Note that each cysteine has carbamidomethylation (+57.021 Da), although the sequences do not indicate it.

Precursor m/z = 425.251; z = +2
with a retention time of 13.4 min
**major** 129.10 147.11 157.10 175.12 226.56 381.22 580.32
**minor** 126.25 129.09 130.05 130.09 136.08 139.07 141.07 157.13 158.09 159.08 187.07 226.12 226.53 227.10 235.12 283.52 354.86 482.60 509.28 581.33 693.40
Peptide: GVLAGAPHK (99%)
Explained intensity: 55%
Bonds covered: 5 of 8
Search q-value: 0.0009
Protein: Pre-mRNA-splicing factor RSE1 (FOMPIDRAFT_95487, S8EML1)
Protein positions: 1075-1083
Neutral mass: 848.487 Da
Order taken from the database: G1-V2, G5-A6, P7-H8
Peaks accounted for: a2 at 129.10, y1-NH3 at 130.09, y1 at 147.11, b2 at 157.10, int. GAP at 226.12, int. PH at 235.12, y3 at 381.22, y5 at 509.28, y6 at 580.32, y7 at 693.40

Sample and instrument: Biological source: Fomitopsis pinicola. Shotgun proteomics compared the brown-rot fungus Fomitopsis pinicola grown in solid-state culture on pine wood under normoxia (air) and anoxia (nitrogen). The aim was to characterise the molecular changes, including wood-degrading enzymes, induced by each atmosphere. Cleavage enzyme: trypsin. Instrument = Orbitrap Exploris 480.